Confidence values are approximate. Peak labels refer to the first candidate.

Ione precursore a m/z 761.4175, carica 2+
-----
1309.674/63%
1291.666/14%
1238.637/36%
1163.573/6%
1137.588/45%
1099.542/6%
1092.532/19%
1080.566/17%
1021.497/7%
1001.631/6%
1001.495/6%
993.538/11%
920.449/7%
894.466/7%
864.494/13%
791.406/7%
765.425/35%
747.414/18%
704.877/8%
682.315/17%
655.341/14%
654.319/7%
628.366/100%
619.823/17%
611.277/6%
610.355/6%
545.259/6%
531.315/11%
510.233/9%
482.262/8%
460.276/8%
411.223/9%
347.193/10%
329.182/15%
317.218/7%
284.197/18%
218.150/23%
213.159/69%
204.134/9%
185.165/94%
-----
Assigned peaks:
mz,ion
611.277,y(5)
1238.637,y(11)
619.823,y(11)^2
1309.674,y(12) +A
655.341,y(12)^2
704.877,y(13)^2 +V
213.159,b(2) +IV
284.197,b(3) +A
1291.666,y(12)-18
185.165,a(2)
329.182,internal AEK
Ranked matches:
  IVAEKTGVLESGYR - 0.90
Molecular formula: C67H112N18O22 | Theoretical neutral mass: 1520.8199 Da | Share of listed intensity explained: 45% | Backbone bonds with an ion: 4 of 13 | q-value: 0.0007 | Protein match: HIT family protein (CT0058, Q8KGB0) | Residues: 74-87 | Protein's organism: Chlorobaculum tepidum | Residues whose order the peaks leave open: E4-L9, E10-R14

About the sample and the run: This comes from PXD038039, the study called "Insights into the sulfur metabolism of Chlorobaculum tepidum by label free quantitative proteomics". Sample species: Chlorobaculum tepidum TLS. Lysis in S-TRAP buffer, TCEP/IAA, S-TRAP digestion, C18 desalting; nanoLC (C18, 45 min gradient for globules, 180 min for cells) on Orbitrap Fusion Lumos, DDA, HCD. Digestion enzyme: trypsin. Fragmentation type: HCD.